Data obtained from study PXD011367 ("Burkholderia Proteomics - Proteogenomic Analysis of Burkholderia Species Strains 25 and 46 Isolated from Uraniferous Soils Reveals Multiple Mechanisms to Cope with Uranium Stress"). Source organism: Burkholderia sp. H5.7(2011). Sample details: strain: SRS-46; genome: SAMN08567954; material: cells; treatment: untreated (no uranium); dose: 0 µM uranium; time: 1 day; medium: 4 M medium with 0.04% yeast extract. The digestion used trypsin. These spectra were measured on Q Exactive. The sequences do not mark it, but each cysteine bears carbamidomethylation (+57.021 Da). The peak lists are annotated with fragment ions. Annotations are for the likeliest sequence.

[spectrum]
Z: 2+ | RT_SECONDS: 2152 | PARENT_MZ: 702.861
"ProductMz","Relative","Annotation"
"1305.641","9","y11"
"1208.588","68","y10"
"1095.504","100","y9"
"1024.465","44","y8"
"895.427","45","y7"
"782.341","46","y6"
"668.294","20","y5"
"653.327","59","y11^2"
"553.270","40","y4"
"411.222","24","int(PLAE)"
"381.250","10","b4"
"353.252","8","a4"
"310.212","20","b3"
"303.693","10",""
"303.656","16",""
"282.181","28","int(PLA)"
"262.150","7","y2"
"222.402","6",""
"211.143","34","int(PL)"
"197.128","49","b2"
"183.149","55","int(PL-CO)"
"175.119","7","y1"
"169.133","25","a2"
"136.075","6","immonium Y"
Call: VPLAELNDYQSR
Match probability: 0.99
Mods: none
Formula: C61H97N17O21
Calculated monoisotopic mass: 1403.7045 Da
Matched intensity: 96%
Neutral mass: 1403.707 Da
Residues whose order the peaks leave open: Y9-Q10